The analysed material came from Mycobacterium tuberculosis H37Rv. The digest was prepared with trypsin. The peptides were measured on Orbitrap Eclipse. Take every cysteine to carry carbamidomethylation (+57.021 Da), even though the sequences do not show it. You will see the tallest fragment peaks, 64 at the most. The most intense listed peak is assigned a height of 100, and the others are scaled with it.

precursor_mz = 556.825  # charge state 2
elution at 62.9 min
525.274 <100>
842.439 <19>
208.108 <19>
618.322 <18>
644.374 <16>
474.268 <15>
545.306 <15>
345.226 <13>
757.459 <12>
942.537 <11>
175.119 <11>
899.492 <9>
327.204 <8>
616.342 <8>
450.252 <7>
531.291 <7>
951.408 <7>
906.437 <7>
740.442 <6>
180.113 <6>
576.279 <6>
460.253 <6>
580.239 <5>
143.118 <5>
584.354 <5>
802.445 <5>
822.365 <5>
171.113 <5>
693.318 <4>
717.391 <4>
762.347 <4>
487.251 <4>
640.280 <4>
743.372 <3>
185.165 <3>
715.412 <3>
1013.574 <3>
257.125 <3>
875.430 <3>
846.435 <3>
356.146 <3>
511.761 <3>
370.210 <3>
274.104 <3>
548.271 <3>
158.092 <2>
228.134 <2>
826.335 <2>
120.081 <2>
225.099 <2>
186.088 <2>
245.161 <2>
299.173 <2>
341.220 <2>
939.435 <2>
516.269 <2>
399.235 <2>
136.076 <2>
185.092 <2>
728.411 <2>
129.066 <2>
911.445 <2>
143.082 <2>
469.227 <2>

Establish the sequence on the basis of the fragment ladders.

From precursor m/z 556.825 and charge 2+, the neutral mass comes to 1111.635 Da.

Start at 19.018 (water plus a proton) and follow the y series from the C-terminus:
y1 175.119: +156.101 = R
y ion 474.268: +299.149 = a gap, perhaps L/I + W
y ion 545.306: +71.038 = A
y ion 644.374: +99.068 = V
y ion 757.459: +113.085 = L/I
y ion 942.537: +185.078 = a gap, perhaps A + N, or G + Q
y ion 1013.574: +71.037 = A
Spacing between the final y ion and MH+: 99.07 = V

For the b series, read from the N-terminus and start from a proton (1.007):
b2 171.113: +170.106 = a gap, perhaps A + V, or G + L/I
b3 228.134: +57.021 = G

b 228.134 plus y 757.459 differs from the neutral mass plus two protons by 128.06 = Q

Together the steps give VAGQLVA<299.149>R, with each open stretch written as its mass. Any L could be I.

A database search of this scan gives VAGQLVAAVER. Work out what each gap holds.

The gap of 299.149 is AVE, calculated 299.148.
The peptide's calculated mass is 1111.635 Da.

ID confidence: 99%
Fragment assignments:
143.12,a2
158.09,y1-NH3
171.11,b2
175.12,y1
228.13,b3
257.13,int. AGQ
299.17,int. GQL
341.22,int. QLV
370.21,int. AGQL
474.27,y4
545.31,y5
644.37,y6
757.46,y7
942.54,y9
1013.57,y10
Another precursor seems to contribute: AAAPSVAAALDR/2 at m/z 556.81, with b2 143.08, y6 616.34, y7 715.41, y8 802.45, y9 899.49